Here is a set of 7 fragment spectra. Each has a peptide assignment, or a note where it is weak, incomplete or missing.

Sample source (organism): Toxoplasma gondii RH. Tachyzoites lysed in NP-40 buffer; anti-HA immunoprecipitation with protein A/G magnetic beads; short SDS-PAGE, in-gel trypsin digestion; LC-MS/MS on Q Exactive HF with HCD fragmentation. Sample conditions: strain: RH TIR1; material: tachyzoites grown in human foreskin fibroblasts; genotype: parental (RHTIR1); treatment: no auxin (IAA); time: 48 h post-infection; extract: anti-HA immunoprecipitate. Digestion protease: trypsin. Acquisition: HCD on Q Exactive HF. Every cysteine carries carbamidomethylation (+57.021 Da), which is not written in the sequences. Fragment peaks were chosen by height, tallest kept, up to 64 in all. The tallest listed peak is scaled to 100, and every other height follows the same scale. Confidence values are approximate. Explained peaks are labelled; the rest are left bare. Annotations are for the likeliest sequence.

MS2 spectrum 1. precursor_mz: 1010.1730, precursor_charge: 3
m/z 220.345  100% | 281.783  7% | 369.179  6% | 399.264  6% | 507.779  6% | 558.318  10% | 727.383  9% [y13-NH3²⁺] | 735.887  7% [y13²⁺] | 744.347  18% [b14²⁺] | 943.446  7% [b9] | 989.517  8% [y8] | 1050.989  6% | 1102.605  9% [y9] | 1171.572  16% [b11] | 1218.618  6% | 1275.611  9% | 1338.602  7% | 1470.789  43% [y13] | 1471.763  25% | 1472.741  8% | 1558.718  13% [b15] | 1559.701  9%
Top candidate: RNVSTGDVNVEMNAAPGVDLTQLLNNMR
Certainty: tentative

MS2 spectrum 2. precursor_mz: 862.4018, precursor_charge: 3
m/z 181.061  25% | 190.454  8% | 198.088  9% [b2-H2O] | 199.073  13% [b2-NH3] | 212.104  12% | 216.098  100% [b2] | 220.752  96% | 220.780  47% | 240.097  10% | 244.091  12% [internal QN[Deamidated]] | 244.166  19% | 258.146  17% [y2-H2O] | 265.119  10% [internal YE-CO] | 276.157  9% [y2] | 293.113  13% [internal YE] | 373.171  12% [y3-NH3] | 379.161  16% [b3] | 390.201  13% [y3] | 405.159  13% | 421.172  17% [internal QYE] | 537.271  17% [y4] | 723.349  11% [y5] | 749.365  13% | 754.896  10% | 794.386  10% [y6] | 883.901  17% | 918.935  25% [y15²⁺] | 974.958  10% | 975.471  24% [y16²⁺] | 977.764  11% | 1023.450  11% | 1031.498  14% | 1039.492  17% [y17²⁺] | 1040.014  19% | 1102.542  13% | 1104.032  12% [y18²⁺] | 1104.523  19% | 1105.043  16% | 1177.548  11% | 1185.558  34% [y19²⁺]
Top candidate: SQYEQLAEQN[Deamidated]RKDAEAWFNEK
Certainty: tentative
Other candidates: SQYEQLAEQ[Deamidated]NRKDAEAWFNEK, doubtful; SQYEQLAEQNR[Deamidated]KDAEAWFNEK, doubtful
Too few site-determining ions to place the modification firmly.
Organism: Homo sapiens

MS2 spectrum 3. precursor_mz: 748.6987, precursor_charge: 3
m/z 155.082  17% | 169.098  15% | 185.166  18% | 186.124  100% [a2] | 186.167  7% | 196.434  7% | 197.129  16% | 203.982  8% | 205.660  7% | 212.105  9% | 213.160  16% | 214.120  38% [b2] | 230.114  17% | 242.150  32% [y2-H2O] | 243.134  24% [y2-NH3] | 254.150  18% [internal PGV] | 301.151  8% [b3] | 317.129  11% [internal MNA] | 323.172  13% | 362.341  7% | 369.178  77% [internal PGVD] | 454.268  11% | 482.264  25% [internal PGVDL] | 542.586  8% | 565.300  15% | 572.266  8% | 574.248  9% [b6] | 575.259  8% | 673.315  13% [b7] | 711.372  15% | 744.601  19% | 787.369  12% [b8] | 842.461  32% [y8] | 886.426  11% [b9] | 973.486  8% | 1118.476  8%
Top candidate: NVSTGDVNVEMNAAPGVDLTQL
Certainty: fairly confident
Modifications: none | Formula: C93H154N26O36S | Organism: Homo sapiens | Order not shown by the fragments: N1-V2, T4-D6, E10-A14, P15-L22

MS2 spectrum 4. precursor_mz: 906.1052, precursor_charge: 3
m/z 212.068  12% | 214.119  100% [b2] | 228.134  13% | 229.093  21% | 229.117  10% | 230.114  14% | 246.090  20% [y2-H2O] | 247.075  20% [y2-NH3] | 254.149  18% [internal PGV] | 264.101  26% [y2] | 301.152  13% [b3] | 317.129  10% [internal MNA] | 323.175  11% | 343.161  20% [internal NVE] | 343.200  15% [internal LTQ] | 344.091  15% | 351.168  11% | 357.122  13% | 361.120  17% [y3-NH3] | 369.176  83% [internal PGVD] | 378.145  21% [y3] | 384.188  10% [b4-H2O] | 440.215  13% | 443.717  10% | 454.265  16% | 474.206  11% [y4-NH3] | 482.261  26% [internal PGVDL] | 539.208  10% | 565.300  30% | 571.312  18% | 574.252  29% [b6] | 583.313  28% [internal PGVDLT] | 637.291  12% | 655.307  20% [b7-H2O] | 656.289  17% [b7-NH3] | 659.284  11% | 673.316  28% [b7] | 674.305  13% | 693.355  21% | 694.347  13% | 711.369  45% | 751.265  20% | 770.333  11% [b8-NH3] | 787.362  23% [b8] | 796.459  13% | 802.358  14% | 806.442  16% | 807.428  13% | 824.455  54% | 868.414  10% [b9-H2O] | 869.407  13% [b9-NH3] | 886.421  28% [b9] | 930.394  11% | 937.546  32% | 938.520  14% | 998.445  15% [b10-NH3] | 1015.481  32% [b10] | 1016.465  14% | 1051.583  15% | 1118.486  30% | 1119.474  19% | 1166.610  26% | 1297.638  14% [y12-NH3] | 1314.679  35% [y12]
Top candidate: NVSTGDVNVEMNAAPGVDLTQLLNNM
Certainty: fairly confident
Modifications: none | Formula: C112H186N32O42S2 | Organism: Homo sapiens | Order not shown by the fragments: N1-V2, T4-D6, M11-A14, P15-L23, N25-M26

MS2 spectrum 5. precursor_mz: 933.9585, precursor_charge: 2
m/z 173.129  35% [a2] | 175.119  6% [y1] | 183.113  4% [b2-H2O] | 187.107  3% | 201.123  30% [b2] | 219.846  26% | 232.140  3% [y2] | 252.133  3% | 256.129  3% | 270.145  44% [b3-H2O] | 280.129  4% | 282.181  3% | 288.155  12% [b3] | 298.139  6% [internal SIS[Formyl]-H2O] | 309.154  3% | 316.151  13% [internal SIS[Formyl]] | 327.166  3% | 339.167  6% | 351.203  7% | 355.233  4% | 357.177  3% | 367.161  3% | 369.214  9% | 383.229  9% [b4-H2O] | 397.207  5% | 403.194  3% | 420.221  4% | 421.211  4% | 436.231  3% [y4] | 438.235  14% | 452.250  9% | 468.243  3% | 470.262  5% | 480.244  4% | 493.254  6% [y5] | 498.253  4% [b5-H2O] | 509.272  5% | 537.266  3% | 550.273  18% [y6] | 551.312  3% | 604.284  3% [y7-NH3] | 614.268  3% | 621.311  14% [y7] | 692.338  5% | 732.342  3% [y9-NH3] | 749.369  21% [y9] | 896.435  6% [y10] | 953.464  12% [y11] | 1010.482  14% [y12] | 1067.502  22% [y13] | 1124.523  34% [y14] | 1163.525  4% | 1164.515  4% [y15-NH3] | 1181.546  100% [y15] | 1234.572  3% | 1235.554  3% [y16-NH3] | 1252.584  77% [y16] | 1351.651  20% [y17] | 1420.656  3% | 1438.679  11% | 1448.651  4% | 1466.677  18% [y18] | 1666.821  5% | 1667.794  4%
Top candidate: SISIS[Formyl]VAGGGGGFGAAGGFGGR
Certainty: fairly confident
Modifications: formylation on S5 | Formula: C80H123N25O27 | Organism: Homo sapiens | Order not shown by the fragments: S1-I2, G14-A15, F19-G20

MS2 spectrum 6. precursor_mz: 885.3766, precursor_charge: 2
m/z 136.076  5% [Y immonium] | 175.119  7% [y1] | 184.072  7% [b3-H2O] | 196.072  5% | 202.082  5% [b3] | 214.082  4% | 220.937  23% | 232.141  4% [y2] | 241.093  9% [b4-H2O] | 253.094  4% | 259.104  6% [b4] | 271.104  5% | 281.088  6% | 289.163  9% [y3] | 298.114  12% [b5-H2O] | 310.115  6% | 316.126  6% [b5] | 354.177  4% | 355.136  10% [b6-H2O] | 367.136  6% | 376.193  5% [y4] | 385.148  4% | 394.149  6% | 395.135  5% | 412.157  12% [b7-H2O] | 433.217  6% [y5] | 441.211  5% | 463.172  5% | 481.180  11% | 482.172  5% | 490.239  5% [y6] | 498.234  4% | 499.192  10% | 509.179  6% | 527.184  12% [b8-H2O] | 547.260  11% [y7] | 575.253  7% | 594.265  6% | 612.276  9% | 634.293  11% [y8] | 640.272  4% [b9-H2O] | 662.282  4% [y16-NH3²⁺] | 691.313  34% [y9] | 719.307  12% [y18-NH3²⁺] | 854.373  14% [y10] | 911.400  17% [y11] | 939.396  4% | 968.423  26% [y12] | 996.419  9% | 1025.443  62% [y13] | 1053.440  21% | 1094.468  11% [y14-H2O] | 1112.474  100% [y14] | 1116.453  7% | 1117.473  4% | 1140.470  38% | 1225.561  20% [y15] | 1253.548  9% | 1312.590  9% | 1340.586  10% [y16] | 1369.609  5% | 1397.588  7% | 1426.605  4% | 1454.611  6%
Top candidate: GGSGGGGS[Formyl]ISGGGYGSGGGSGGR
Certainty: fairly confident
Modifications: formylation on S8 | Formula: C67H104N26O31 | Organism: Homo sapiens | Order not shown by the fragments: G1-S3

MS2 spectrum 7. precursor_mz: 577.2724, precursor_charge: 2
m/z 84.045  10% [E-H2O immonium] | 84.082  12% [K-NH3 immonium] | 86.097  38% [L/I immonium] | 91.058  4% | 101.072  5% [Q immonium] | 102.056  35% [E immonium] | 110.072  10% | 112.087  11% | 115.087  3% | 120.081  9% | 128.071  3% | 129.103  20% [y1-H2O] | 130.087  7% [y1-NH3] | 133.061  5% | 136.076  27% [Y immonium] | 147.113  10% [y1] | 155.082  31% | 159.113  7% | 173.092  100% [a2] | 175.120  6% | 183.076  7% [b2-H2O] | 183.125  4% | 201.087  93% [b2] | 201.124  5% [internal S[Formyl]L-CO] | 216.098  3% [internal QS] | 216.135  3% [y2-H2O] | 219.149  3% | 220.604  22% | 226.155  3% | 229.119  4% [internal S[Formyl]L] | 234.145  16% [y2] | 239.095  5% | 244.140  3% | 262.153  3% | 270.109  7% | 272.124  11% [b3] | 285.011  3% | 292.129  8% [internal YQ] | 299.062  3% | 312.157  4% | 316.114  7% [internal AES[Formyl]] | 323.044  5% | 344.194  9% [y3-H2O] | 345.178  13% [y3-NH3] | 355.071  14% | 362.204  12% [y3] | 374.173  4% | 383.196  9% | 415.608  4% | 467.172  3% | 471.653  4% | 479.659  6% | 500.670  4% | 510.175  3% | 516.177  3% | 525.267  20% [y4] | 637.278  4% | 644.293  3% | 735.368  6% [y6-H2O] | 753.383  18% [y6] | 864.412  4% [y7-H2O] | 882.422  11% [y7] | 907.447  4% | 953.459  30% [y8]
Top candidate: AEAES[Formyl]LYQSK
Certainty: fairly confident
Modifications: formylation on S5 | Formula: C49H76N12O20 | Organism: Homo sapiens | Order not shown by the fragments: A1-E2, S5-L6